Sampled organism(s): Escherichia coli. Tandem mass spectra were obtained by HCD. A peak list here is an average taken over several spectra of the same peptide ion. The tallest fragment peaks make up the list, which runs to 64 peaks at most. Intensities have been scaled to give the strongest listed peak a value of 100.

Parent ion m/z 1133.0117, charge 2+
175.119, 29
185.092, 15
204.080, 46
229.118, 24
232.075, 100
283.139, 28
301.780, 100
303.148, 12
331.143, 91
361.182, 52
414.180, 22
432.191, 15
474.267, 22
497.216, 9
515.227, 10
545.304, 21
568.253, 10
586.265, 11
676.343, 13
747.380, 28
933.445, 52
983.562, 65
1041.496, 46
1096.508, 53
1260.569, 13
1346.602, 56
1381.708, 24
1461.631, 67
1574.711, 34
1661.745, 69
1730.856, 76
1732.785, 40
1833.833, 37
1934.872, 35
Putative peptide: C[Carbamidomethyl]AVTTASLDSYYGEAMAIGER, secure, 99%
Modifications: carbamidomethylation on C1
Monoisotopic mass: 2264.0089 Da
Backbone bonds with an ion: 16 of 20
Organism: Escherichia coli
Order taken from the database: C1-A2, S10-Y11, G13-E14, G19-E20
Labelled peaks:
mz,ion
175.119,y1
204.080,a2
229.118,int(LD)
232.075,b2
303.148,a3
331.143,b3
361.182,y3
414.180,b4-H2O
432.191,b4
474.267,y4
515.227,b5-H2O
545.304,y5
586.265,b6-H2O
676.343,y6
747.380,y7
933.445,y9
1096.508,y10
1346.602,y12
1461.631,y13
1574.711,y14
1661.745,y15
1732.785,y16
1833.833,y17
1934.872,y18